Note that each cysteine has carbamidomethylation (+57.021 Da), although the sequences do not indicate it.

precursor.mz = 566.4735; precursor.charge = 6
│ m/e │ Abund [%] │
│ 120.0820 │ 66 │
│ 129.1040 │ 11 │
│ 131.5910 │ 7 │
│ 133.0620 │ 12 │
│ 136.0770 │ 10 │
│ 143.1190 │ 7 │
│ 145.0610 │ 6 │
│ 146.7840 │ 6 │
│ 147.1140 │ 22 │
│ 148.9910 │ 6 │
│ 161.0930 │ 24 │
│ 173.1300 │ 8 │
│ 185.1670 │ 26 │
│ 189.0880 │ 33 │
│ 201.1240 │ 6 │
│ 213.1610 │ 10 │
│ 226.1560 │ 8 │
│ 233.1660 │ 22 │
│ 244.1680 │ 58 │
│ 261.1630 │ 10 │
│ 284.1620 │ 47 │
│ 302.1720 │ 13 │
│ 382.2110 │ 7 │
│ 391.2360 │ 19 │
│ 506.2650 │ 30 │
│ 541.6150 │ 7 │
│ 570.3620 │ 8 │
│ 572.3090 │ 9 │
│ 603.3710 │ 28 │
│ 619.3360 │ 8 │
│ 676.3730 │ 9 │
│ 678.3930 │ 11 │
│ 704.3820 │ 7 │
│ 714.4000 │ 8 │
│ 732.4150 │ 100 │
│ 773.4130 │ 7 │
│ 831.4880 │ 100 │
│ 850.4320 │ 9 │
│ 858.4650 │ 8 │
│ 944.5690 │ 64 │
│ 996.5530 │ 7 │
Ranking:
- IFSHM[Oxidation]KPNSILGLSHGFLLGHLQSSGLDFPK - 90%
Formula: C156H241N41O42S | Calculated monoisotopic mass: 3392.7704 Da | Mass error: +7.9 ppm | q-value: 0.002 | From protein: Ketol-acid reductoisomerase, chloroplastic (At3g58610, Q05758) | Protein's organism: Arabidopsis thaliana | Observed mass: 3392.797 Da
What each peak is:
imm(F) 120.0820
y1-H2O 129.1040
y1 147.1140
y2-H2O 226.1560
a2 233.1660
y2 244.1680
b2 261.1630
y7++ 382.2110
y3 391.2360
y4 506.2650
y6 676.3730
y8 850.4320
y16++ 858.4650

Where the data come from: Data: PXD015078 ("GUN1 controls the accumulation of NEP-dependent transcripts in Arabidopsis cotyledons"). Sample species: Arabidopsis thaliana. Conditions of this sample: strain: Col-0; genotype: wild type; material: seedlings (cotyledons); treatment: lincomycin; time: 6 days after sowing; extract: soluble protein fraction. Enzyme: trypsin. MS instrument: Q Exactive.